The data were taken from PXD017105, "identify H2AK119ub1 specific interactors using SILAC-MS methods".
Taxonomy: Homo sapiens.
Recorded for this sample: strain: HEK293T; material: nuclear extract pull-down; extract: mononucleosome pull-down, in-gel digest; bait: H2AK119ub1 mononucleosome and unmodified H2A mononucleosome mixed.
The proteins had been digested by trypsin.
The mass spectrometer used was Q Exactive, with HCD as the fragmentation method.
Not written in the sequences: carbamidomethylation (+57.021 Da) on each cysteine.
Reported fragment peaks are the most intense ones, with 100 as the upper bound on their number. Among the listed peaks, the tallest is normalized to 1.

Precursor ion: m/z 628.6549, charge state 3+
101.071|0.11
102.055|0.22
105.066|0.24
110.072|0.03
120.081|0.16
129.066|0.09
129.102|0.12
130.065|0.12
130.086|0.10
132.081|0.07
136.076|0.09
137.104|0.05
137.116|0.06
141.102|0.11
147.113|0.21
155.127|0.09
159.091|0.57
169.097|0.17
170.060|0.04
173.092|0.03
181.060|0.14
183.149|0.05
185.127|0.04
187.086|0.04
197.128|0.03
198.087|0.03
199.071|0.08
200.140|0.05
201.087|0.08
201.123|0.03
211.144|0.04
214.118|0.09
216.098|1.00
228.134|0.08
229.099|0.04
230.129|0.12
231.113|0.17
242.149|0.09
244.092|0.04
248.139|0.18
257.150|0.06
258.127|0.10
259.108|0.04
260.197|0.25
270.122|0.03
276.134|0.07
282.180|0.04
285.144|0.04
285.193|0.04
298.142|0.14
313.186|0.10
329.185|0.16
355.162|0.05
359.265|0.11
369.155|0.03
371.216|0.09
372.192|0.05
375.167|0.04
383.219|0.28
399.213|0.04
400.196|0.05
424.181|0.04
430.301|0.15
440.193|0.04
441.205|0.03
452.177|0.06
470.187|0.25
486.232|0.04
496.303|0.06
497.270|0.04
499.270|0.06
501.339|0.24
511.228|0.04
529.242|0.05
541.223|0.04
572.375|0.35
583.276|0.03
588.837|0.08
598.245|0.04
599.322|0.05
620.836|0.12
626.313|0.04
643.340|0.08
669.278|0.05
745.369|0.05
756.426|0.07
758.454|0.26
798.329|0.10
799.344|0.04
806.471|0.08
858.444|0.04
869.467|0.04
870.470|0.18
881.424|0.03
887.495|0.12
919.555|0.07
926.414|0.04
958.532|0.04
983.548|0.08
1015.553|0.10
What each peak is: b(2)+ (216.098), Imm-W (159.091), y(6)+ (572.375), y(7)+ (758.454), int PAEGD (470.187), y(2)+ (260.197), y(5)+ (501.339), Imm-E (102.055), y(1)+ (147.113), y(8)-NH3+ (870.470), int PA (169.097), b(3)+ (329.185), y(4)+ (430.301), y(1)-H2O+ (129.102), y(8)+ (887.495), int PA-CO (141.102), Imm-Q (101.071), y(3)+ (359.265), y(1)-NH3+ (130.086), int AAAV (313.186), y(10)+ (1015.553), y(7)-NH3++ (371.216), int QL (242.149), int AAA (214.118), int AG (129.066), int AE (201.087), b(2)-NH3+ (199.071), int PAEG (355.162), int WAAA (400.196), int LP-CO (183.149), int LP (211.144), int PAEGDA (541.223), b(6)+ (626.313), int LPA (282.180), b(10)+ (926.414), y(9)+ (958.532), b(5)+ (497.270), int GDA (244.092), int AE-CO (173.092), b(2)-H2O+ (198.087)
Ranking:
  SQLPAEGDAGAEWAAAVLK [near certain]
PTMs: none
Formula: C83H130N22O28
Backbone bonds with an ion: 14 of 18
From protein: Mediator of DNA damage checkpoint protein 1 (MDC1, Q14676)
Taxon: Homo sapiens